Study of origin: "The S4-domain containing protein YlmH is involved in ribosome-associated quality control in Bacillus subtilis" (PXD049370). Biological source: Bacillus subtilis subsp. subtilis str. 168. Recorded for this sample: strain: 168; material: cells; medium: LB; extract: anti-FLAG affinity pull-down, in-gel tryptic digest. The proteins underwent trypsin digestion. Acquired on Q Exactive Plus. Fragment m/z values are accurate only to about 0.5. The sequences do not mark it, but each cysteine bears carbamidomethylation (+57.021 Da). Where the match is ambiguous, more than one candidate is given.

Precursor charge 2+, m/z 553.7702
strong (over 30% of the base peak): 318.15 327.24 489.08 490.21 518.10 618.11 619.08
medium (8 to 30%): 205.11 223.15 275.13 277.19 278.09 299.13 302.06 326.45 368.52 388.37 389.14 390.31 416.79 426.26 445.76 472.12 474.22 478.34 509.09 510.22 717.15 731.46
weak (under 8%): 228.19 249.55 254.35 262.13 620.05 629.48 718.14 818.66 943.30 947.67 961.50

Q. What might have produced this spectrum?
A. [-17.0265]-QYTLEVDQK
Probability: 0.90

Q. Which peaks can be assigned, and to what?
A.
  489.08 y4
  416.79 y7^2
  717.15 b6
  943.30 b8-NH3
  275.13 y2 or b2
  472.12 y4-NH3 or b4-NH3
  618.11 y5 or b5
  490.21 y4+i
  718.14 b6+i

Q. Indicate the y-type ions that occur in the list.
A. y4 and y7.